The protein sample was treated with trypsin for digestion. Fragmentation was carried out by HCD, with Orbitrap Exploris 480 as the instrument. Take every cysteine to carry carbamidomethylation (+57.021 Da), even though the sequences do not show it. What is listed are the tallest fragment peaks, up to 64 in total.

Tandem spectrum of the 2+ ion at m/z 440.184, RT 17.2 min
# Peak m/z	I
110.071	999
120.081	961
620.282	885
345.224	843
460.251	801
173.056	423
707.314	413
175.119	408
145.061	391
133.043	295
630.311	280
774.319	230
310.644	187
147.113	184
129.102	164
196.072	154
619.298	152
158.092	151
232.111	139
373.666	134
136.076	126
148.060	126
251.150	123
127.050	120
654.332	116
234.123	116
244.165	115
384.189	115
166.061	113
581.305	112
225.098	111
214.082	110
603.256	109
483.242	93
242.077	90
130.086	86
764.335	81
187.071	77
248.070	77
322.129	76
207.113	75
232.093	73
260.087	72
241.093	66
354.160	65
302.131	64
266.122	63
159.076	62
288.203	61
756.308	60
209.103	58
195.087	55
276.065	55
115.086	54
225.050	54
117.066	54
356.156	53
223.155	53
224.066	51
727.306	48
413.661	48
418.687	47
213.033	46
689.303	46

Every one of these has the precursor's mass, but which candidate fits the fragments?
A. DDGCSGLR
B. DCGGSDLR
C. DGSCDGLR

Answer C: DGSCDGLR. Totals of matched b and y ions: 4 for A, 4 for B and 11 for C.

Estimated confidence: 99%
Assignments:
y1	175.119
y2	288.203
y3	345.224
y4	460.251
y5	620.282
y5^2	310.644
y6	707.314
y6^2	354.160
y7	764.335
b2	173.056
b3	260.087
y1-17	158.092
y5-17	603.256
y5-17^2	302.131
y6-18	689.303
y7-18^2	373.666
b3-18	242.077
a2	145.061
a3	232.093
internal-SC	248.070
internal-CD	276.065
immonium C(cam)	133.043